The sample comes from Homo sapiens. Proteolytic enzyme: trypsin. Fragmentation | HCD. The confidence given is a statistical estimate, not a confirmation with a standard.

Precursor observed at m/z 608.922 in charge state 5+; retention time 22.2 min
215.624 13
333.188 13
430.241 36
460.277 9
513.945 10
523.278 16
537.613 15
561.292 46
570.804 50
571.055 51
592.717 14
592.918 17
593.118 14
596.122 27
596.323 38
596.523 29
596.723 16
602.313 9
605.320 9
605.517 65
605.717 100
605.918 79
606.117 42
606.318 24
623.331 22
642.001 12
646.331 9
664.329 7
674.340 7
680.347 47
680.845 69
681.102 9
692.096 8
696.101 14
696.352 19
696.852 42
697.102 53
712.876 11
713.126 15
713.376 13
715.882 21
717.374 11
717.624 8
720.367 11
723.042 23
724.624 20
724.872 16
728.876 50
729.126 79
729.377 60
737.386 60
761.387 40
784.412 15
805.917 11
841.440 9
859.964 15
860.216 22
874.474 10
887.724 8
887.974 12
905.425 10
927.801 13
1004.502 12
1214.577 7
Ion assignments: {"460.277": "y4+", "623.331": "y11++", "680.845": "y12++ +D", "737.386": "y13++ +I", "805.917": "y14++ +H", "537.613": "y14+++", "841.440": "y15++ +A", "561.292": "y15+++", "642.001": "y17+++ +LE", "680.347": "y18+++ +D", "723.042": "y19+++ +K", "761.387": "b6+", "874.474": "b7+ +L", "715.882": "b12++", "784.412": "b13++ +H", "523.278": "b13+++", "927.801": "b24+++", "570.804": "y10-H2O++", "728.876": "y13-NH3++", "596.122": "parent-CH4SO^5", "605.320": "parent-H2O^5", "605.517": "parent-NH3^5", "596.323": "parent-CH4SO^5 isotope", "596.523": "parent-CH4SO^5 2nd isotope", "596.723": "parent-CH4SO^5 3rd isotope", "605.717": "parent-NH3^5 isotope", "605.918": "parent-NH3^5 2nd isotope", "606.117": "parent-NH3^5 3rd isotope", "729.377": "y13-NH3++ isotope"}
Top hit: KKLEM[Oxidation]DLKDLEAHIDSANKNRDEAIK, probability 90%
Monoisotopic mass: 3039.5659 Da; Explained intensity: 61%; Bond coverage: 11 of 25; Protein match: Myosin-9 (MYH9, P35579); Stretches of unproven order: K1-D6, L10-E11, S16-D22, E23-A24, I25-K26